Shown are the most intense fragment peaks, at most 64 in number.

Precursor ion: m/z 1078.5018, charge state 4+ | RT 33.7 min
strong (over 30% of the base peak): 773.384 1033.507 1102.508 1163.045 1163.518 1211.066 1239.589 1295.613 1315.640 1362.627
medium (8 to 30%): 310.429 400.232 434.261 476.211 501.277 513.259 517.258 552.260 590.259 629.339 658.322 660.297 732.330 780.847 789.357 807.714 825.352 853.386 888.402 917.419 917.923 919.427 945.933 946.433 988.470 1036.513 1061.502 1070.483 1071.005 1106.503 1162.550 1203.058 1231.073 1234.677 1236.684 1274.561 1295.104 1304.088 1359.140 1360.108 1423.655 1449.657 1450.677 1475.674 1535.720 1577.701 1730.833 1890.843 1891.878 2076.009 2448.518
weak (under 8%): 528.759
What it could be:
* MRPQPYGGTNPYSQQQGPPSGPQQGHGYPGQPYGSQTPQR (highly likely, 90%)
Calculated mass: 4309.9736 Da; Precursor error: +1.0 ppm; Taxon: Homo sapiens; Observed mass: 4309.978 Da; Order not fixed by the main ion series: M1-Q4, P5-Y6, G7-T9, P11-Y12, P19-S20, G21-P22, Q23-H26, G27-Y28, P29-Q31, P32-S35, P38-R40
Ion assignments:
* 400.232 = y3
* 476.211 = internal TNPY
* 501.277 = y4
* 513.259 = b4
* 517.258 = y9(2+)
* 590.259 = internal PYGGTN
* 629.339 = y5
* 658.322 = y12(2+)
* 732.330 = internal PYSQQQ
* 773.384 = b6
* 780.847 = b14-17(2+)
* 789.357 = b14(2+)
* 807.714 = y23(3+)
* 853.386 = b15(2+)
* 917.419 = b16(2+)
* 917.923 = b16(2+) isotope
* 919.427 = y8-17
* 945.933 = b17(2+)
* 946.433 = b17(2+) isotope
* 988.470 = b9
* 1033.507 = y9
* 1061.502 = y20-18(2+)
* 1070.483 = y20(2+)
* 1102.508 = b10
* 1106.503 = b21-17(2+)
* 1162.550 = y22(2+)
* 1163.045 = y22(2+) isotope
* 1163.518 = b22(2+)
* 1211.066 = y23(2+)
* 1231.073 = y24-17(2+)
* 1239.589 = y24(2+)
* 1295.104 = y25-17(2+)
* 1295.613 = y25-17(2+) isotope
* 1315.640 = y12
* 1359.140 = y26-17(2+)
* 1362.627 = b12
* 1449.657 = b13
* 1535.720 = y14
* 1577.701 = b14
* 1890.843 = b17

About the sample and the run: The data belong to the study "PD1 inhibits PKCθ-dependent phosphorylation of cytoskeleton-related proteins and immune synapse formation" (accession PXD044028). The analysed material came from Homo sapiens. CD4 T cells lysed in Triton buffer; anti-PKCθ immunoprecipitation on protein G beads; 1D SDS-PAGE, 6 gel regions in-gel trypsin digested; nanoLC C18 40 cm, Q Exactive Plus DDA top10 HCD; fractions merged in search. The sample: material: primary CD4 T cells; extract: anti-PKCθ immunoprecipitation. Proteolysis: trypsin.